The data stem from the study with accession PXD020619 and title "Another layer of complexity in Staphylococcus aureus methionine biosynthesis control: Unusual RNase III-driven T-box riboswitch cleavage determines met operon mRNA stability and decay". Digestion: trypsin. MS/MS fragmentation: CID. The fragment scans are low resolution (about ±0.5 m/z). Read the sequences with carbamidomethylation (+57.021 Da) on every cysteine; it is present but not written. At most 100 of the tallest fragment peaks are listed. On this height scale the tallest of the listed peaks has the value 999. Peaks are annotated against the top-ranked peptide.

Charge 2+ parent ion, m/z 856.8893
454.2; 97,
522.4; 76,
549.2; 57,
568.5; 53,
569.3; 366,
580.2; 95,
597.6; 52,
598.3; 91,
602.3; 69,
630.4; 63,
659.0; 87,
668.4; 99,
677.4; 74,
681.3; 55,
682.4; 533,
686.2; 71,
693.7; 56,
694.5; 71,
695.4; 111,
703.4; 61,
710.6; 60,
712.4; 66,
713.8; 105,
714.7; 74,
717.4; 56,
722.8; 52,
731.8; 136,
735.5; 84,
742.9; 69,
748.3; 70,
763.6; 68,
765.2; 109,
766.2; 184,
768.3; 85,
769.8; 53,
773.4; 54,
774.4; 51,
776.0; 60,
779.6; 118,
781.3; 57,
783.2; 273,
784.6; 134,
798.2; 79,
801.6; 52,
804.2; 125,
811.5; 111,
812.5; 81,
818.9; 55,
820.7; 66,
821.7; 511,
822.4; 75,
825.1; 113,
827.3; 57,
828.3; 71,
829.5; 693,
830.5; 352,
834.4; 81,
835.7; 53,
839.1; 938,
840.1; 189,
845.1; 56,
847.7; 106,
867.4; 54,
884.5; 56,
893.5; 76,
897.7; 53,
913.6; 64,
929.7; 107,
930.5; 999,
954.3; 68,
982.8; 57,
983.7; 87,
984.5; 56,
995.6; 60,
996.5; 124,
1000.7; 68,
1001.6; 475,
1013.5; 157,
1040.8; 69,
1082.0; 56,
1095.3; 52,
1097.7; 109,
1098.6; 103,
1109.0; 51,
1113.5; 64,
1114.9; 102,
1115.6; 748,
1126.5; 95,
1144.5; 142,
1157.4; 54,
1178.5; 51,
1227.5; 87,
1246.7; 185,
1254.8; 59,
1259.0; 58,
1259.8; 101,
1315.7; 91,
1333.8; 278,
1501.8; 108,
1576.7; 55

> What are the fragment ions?
454.2 -> y(4); 569.3 -> y(5); 580.2 -> b(5)-H2O; 598.3 -> b(5); 682.4 -> y(6); 695.4 -> b(6)-NH3; 712.4 -> b(6); 783.2 -> b(7); 811.5 -> y(7)-H2O; 829.5 -> y(7); 830.5 -> y(7) M+1; 867.4 -> b(8)-NH3; 884.5 -> b(8); 913.6 -> y(8)-NH3; 930.5 -> y(8); 1001.6 -> y(9); 1013.5 -> b(9)-H2O; 1097.7 -> y(10)-H2O; 1115.6 -> y(10); 1126.5 -> b(10)-H2O; 1144.5 -> b(10); 1246.7 -> y(11); 1315.7 -> y(12)-H2O; 1501.8 -> b(13)

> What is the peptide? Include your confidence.
* YSESMNATFLDNQGK(+8.01) | very high

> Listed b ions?
b5, b6, b7, b8, b10 and b13.